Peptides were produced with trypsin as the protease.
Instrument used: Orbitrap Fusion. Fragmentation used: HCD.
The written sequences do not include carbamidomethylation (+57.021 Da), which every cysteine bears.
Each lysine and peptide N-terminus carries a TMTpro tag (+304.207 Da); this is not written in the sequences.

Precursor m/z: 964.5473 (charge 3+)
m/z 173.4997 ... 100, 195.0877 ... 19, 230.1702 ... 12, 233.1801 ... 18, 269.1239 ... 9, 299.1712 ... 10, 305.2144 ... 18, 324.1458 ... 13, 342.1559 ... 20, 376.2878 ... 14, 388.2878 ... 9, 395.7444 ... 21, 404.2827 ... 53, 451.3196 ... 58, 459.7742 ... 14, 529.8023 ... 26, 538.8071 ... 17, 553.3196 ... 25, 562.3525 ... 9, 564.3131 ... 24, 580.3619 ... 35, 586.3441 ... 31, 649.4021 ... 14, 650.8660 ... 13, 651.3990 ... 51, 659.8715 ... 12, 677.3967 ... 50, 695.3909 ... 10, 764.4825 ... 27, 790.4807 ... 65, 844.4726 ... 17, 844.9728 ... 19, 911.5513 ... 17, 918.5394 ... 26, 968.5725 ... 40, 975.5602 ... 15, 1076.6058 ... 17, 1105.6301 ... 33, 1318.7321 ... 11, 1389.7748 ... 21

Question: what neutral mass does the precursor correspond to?
A neutral mass of 2890.620 Da follows from (m/z − 1.00728) × 3.

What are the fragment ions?
451.32	y1
580.36	y2
651.40	y3
764.48	y4
911.55	y5
968.57	y6
1105.63	y7
553.32	y7++
695.39	y10++
404.28	b1
564.31	b2
677.40	b3
790.48	b4
918.54	b5
975.56	b6
1076.61	b7
1318.73	b9
1389.77	b10
562.35	y2-H2O
376.29	a1
649.40	a3
195.09	internal-HG
299.17	internal-IQG
342.16	internal-HGF
305.21	cleaved tag

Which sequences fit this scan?
VCLIQGTIEALNAVHGFIAEK
Conf.: 99%

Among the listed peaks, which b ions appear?
b1, b2, b3, b4, b5, b6, b7, b9 and b10.

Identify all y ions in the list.
y1, y2, y3, y4, y5, y6, y7 and y10.

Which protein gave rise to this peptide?
RNA-binding protein Nova-1 (Nova1, Q80WA4), residues 98 to 118; number of other genes with the same peptide: 1.